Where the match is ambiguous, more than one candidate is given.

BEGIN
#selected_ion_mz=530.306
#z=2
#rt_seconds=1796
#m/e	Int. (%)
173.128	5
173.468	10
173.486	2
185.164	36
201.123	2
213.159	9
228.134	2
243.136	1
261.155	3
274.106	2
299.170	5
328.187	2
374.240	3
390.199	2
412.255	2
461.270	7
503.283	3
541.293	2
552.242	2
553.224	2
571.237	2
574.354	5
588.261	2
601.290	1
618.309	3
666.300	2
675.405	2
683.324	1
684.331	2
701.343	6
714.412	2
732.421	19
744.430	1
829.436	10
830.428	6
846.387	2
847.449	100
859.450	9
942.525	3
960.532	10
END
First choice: VIDGTLSNIK
Probability: 0.99
PTMs: none
Backbone bonds with an ion: 7 of 9
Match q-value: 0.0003
Protein's organism: Schizosaccharomyces japonicus
Neutral mass: 1058.597 Da
Residues whose order the peaks leave open: N8-K10
Interpreted peaks: 847.449 [y8]; 185.164 [a2]; 732.421 [y7]; 829.436 [y8-H2O]; 960.532 [y9]; 213.159 [b2]; 461.270 [y4]; 830.428 [y8-NH3]; 574.354 [y5]; 173.128 [int LS-CO]; 374.240 [y3]; 942.525 [y9-H2O]; 675.405 [y6]; 328.187 [b3]; 714.412 [y7-H2O]; 201.123 [int LS]; 228.134 [int NI]

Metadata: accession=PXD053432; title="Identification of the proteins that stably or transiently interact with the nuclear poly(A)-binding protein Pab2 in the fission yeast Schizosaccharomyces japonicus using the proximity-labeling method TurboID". Origin (species): Schizosaccharomyces japonicus. Cells lysed in RIPA buffer; biotinylated proteins captured on streptavidin beads, trypsin-digested, desalted on SOLAµ plates; label-free nanoLC-MS/MS (Easy-nLC 1200, 60-min C18 gradient) on Orbitrap Fusion; MaxQuant search. Sample details: material: vegetative cells; genotype: Pab2-TurboID fusion; treatment: bait: Pab2-TurboID proximity labeling; extract: streptavidin enrichment of biotinylated proteins. The proteins had been digested by trypsin. Peptides were fragmented with HCD and the spectra were recorded on Orbitrap Fusion.